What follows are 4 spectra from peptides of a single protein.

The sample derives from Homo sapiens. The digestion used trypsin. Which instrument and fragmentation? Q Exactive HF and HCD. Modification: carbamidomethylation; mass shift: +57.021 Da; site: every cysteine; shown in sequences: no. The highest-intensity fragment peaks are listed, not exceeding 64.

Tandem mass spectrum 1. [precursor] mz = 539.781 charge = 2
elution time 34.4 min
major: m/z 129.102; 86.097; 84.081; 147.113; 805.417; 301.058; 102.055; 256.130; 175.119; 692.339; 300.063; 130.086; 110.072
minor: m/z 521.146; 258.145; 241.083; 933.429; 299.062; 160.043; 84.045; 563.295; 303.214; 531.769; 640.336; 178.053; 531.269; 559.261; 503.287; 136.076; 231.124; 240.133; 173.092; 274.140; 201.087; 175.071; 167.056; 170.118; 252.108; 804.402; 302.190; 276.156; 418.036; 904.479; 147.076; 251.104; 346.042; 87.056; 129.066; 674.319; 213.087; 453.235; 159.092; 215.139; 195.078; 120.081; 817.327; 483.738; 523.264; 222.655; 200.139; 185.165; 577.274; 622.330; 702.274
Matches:
1. SSVLEMEKR | near certain
Annotated peaks: 175.119 is y1 | 303.214 is y2 | 563.295 is y4 | 692.339 is y5 | 805.417 is y6 | 175.071 is b2 | 274.140 is b3 | 256.130 is b3-18 | 147.076 is a2 | 531.269 is precursor-17(2+) | 84.045 is imm E-18 | 84.081 is imm K-17 | 86.097 is imm L/I | 102.055 is imm E | 531.769 is precursor-17(2+) M+1

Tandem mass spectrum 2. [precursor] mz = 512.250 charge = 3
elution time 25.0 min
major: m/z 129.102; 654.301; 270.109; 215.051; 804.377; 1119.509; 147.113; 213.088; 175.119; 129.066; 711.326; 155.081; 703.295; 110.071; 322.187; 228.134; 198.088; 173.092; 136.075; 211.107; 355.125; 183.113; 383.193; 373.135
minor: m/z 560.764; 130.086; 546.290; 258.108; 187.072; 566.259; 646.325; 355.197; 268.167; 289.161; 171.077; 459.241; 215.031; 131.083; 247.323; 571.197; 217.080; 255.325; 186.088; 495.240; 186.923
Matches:
1. LNSTSDIEEKENR | near certain
Annotated peaks: 175.119 is y1 | 289.161 is y2 | 546.290 is y4 | 804.377 is y6 | 459.241 is y7(2+) | 1119.509 is y9 | 654.301 is y11(2+) | 711.326 is y12(2+) | 228.134 is b2 | 211.107 is b2-17

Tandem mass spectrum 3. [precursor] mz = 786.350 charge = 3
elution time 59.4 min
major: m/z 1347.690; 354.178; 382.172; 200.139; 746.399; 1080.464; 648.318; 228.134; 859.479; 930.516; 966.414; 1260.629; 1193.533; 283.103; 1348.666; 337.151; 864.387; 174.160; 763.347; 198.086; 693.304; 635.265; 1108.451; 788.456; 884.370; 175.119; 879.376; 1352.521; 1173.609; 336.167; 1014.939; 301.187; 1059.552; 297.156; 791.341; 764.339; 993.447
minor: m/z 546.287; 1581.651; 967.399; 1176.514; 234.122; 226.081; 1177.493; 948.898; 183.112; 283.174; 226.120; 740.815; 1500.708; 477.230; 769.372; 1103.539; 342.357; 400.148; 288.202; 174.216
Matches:
1. GTGINFWTKDEDETDGSEEVK | near certain
Annotated peaks: 648.318 is y6 | 763.347 is y7 | 382.172 is y7(2+) | 864.387 is y8 | 993.447 is y9 | 1108.451 is y10 | 1352.521 is y12 | 740.815 is y13(2+) | 1581.651 is y14 | 791.341 is y14(2+) | 884.370 is y15(2+) | 1014.939 is y17(2+) | 948.898 is y16-18(2+) | 198.086 is b3-18

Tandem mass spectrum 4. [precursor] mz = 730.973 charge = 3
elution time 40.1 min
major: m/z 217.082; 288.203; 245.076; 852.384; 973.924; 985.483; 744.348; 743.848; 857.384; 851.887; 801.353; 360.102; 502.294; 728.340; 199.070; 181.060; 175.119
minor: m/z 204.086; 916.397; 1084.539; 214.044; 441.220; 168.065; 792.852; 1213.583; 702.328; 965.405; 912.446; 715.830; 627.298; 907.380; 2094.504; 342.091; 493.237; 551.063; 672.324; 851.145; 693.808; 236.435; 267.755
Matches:
1. DEDETDGSEEVKETWHER | near certain
Annotated peaks: 175.119 is y1 | 441.220 is y3 | 627.298 is y4 | 728.340 is y5 | 857.384 is y6 | 985.483 is y7 | 493.237 is y7(2+) | 1084.539 is y8 | 1213.583 is y9 | 743.848 is y12(2+) | 801.353 is y13(2+) | 851.887 is y14(2+) | 916.397 is y15(2+) | 973.924 is y16(2+) | 245.076 is b2 | 360.102 is b3 | 792.852 is y13-17(2+) | 965.405 is y16-17(2+) | 342.091 is b3-18 | 217.082 is a2 | 744.348 is y12(2+) M+1 | 852.384 is y14(2+) M+1

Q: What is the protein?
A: Protein phosphatase 1 regulatory subunit 12B (PPP1R12B, O60237).

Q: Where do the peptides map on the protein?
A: LNSTSDIEEKENR (502-514), GTGINFWTKDEDETDGSEEVK (807-827), DEDETDGSEEVKETWHER (816-833), SSVLEMEKR (929-937).

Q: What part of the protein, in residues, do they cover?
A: In residues: 49 of 982, or 5%.